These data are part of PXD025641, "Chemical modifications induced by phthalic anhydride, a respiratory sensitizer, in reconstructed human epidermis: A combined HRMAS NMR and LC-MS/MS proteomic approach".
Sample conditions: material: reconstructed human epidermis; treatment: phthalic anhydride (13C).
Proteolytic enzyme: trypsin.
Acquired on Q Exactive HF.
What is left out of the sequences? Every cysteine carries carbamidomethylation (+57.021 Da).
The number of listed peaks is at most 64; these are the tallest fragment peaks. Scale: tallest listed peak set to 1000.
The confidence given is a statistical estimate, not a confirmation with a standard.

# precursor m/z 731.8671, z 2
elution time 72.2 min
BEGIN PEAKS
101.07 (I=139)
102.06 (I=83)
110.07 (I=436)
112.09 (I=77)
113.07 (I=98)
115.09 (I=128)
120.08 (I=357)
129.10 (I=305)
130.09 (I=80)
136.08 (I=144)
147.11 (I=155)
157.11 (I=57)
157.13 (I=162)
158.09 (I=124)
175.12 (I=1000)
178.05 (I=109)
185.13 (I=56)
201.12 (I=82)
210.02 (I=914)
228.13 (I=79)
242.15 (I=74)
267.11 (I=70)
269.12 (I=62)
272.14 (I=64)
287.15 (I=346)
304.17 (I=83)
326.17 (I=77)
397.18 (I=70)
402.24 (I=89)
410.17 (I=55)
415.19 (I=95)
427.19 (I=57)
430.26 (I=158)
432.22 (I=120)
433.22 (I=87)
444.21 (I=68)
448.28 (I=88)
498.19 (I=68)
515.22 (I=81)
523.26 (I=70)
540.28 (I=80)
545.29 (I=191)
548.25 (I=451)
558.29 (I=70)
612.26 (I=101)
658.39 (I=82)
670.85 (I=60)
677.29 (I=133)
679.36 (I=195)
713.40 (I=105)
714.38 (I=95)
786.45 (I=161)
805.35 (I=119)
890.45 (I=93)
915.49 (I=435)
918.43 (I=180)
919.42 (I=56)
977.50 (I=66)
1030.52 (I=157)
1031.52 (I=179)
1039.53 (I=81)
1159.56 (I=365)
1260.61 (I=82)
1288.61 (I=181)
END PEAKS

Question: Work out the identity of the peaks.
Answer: {"y1": 175.12, "y3": 432.22, "y5": 658.39, "y6": 786.45, "y7": 915.49, "y8": 1030.52, "b2": 304.17, "b3": 433.22, "b4": 548.25, "b5": 677.29, "b6": 805.35, "b7": 918.43, "b8": 1031.52, "b9": 1159.56, "b10": 1288.61, "y1-H2O": 157.11, "y1-NH3": 158.09, "y3-NH3": 415.19, "b2-NH3": 287.15, "a10": 1260.61, "internal QL": 242.15, "Imm-Q": 101.07, "Imm-E": 102.06, "Imm-R-NH3": 112.09, "Imm-F": 120.08}

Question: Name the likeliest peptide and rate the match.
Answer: FREDEQLLQER
Assignment confidence: very strong, 99%

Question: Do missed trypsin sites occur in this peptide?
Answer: 1 (after R2).